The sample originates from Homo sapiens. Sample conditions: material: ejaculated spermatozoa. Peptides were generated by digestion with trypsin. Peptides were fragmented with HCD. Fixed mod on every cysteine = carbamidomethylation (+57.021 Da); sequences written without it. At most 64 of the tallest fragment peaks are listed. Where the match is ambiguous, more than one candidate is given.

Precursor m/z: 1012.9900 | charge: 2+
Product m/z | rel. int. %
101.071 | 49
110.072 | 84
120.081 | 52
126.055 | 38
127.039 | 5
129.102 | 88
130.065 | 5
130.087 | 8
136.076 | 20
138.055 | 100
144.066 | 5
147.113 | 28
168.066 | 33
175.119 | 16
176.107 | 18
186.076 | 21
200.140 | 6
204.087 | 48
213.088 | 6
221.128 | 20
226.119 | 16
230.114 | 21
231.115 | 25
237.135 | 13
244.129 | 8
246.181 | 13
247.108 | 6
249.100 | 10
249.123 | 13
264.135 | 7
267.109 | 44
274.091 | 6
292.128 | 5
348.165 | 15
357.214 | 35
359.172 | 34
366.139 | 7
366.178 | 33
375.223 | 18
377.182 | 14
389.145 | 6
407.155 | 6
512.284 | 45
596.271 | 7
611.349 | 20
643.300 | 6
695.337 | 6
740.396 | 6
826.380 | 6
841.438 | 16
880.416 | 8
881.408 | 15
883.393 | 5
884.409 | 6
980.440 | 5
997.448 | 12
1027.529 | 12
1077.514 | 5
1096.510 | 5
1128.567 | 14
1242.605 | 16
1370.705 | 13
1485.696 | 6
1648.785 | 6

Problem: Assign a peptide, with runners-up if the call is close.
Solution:
- FTQYDKNTWTEVHEVK, probability 99%

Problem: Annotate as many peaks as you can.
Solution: 101.071: imm(Q), 110.072: imm(H), 120.081: imm(F), 129.102: y1-H2O+, 130.087: y1-NH3+, 136.076: imm(Y), 147.113: y1+, 221.128: a2+, 230.114: int. TQ, 231.115: b2-H2O+, 237.135: int. VH, 244.129: int. DK, 246.181: y2+, 249.100: int. HE-H2O, 249.123: b2+, 264.135: int. QY-CO, 267.109: int. HE, 292.128: int. QY, 348.165: int. EVH-H2O, 357.214: y3-H2O+, 359.172: b3-H2O+, 366.178: int. EVH, 375.223: y3+, 377.182: b3+, 407.155: int. QYD, 512.284: y4+, 611.349: y5+, 643.300: b10++, 740.396: y6+, 841.438: y7+, 880.416: y14-NH3++, 881.408: b14-H2O++, 980.440: b8-H2O+, 1027.529: y8+, 1128.567: y9+, 1242.605: y10+, 1370.705: y11+, 1648.785: y13+

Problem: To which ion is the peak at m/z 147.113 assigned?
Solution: m/z 147.113, ion y1+, the last residue (K), charge 1+.

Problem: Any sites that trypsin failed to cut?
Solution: Yes, 1; the enzyme did not cut after K6.